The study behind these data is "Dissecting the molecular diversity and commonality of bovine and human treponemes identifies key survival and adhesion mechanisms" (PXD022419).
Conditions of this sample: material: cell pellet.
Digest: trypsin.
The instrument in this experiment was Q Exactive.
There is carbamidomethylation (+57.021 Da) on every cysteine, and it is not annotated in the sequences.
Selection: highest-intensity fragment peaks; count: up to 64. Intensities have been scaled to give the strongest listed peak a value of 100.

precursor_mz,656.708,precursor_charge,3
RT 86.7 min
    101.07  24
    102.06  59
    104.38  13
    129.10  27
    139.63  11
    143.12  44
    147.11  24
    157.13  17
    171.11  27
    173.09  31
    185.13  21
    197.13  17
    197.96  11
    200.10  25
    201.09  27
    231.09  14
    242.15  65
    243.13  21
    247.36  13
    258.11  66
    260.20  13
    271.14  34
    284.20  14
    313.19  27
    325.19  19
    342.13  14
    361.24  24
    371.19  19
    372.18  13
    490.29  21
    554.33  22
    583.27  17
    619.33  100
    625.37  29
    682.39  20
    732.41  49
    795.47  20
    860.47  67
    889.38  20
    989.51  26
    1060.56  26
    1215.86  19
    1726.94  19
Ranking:
  IGIAAQALGLAEGAIEETIK	0.99
Calculated monoisotopic mass: 1967.0939 Da; Explained intensity: 83%; Bond coverage: 14 of 19; Order not shown by the fragments: I1-G2, A4-Q6, L8-G9, G13-A14
Peak annotations:
* 619.33 = y5
* 860.47 = y8
* 258.11 = internal AEG
* 242.15 = internal GIA
* 102.06 = imm(E)
* 732.41 = y6
* 143.12 = a2
* 271.14 = internal AAQ
* 173.09 = internal AE-CO
* 625.37 = b7
* 171.11 = b2
* 129.10 = y1-H2O
* 201.09 = internal AE
* 313.19 = internal QAL
* 1060.56 = y10
* 989.51 = y9
* 200.10 = internal AQ
* 101.07 = imm(Q)
* 147.11 = y1
* 361.24 = y3
* 554.33 = b6
* 243.13 = internal IE
* 490.29 = y4
* 185.13 = internal IA
* 795.47 = b9
* 371.19 = internal GLAE
* 157.13 = internal IA-CO
* 284.20 = b3
* 260.20 = y2
* 372.18 = internal IEE